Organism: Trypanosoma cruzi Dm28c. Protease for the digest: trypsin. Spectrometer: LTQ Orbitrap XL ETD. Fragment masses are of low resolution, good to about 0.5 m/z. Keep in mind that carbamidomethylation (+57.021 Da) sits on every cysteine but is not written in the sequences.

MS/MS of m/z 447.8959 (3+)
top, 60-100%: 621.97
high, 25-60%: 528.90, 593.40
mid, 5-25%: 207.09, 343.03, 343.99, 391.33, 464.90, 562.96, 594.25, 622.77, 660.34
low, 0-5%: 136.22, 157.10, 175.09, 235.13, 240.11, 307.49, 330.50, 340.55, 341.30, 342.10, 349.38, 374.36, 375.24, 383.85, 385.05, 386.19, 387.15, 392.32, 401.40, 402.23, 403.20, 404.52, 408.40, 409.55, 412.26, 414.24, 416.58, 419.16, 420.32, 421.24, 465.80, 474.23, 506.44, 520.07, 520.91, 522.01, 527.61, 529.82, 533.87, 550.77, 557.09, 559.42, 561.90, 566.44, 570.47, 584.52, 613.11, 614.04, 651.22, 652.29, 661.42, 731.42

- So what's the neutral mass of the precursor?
  Neutral mass: 1340.666 Da; formula: (m/z − 1.00728) × 3.

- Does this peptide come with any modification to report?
  None to report.

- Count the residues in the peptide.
  Residue count: 11.

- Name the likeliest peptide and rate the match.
  VGEQFTAMFRR
Conf.: 0.99
Close rivals: none

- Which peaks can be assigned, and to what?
  621.97 (y10++) | 593.40 (y9++) | 528.90 (y8++) | 464.90 (y7++) | 391.33 (y6++)